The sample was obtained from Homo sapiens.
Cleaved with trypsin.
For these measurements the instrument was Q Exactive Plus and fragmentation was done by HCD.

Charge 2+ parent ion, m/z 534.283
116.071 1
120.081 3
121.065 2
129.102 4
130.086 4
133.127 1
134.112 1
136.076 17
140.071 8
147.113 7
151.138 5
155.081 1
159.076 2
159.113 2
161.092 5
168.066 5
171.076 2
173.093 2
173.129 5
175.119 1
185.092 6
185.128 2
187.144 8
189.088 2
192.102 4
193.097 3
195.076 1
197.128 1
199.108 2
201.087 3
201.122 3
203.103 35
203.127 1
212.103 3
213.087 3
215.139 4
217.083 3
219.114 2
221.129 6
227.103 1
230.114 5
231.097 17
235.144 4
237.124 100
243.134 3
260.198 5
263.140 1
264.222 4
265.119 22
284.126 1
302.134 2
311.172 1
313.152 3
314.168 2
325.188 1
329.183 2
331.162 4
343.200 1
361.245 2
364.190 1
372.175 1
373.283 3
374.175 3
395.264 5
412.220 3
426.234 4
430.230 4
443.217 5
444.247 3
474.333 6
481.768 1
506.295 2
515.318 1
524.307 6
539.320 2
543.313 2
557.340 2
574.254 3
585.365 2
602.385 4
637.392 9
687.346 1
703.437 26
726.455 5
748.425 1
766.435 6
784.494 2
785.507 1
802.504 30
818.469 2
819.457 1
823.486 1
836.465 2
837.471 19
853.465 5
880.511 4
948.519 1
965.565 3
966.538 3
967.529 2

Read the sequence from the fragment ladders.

The neutral mass of the precursor (m/z 534.283, 2+) is 1066.551 Da.

y ladder from the C-terminus, baseline water + proton = 19.018:
y1 151.138: +132.120 = K(+4.03)
y2 264.222: +113.084 = L/I
y3 395.264: +131.042 = M
y4 524.307: +129.043 = E
y5 637.392: +113.085 = L/I
y6 766.435: +129.043 = E
y7 837.471: +71.036 = A
From the last y ion up to MH+: 230.09 = a gap that fits E + T (order open)

Start at 1.007 (a proton) and follow the b series from the N-terminus:
b2 231.097: +230.090 = a gap that fits E + T, or M + V (order open)
b3 302.134: +71.037 = A

These singly charged ions give only part of the sequence: [gap 230.090]AELEMLK[Label:2H(4)]. Mass does not tell L from I, so L stands for either.

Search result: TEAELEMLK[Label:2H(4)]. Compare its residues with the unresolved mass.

TE weighs 230.090, for the gap of 230.090.
Total: 1066.552 Da calculated, 1066.551 Da from the precursor.

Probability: 99%
Interpreted peaks: y1 (151.138); y2 (264.222); y3 (395.264); y4 (524.307); y5 (637.392); y6 (766.435); y7 (837.471); b2 (231.097); b3 (302.134); y1-H2O (133.127); y1-NH3 (134.112); y4-H2O (506.295); y6-H2O (748.425); y7-H2O (819.457); b2-H2O (213.087); b3-H2O (284.126); a2 (203.103); int ELE (372.175); int LEM (374.175); int EAEL (443.217)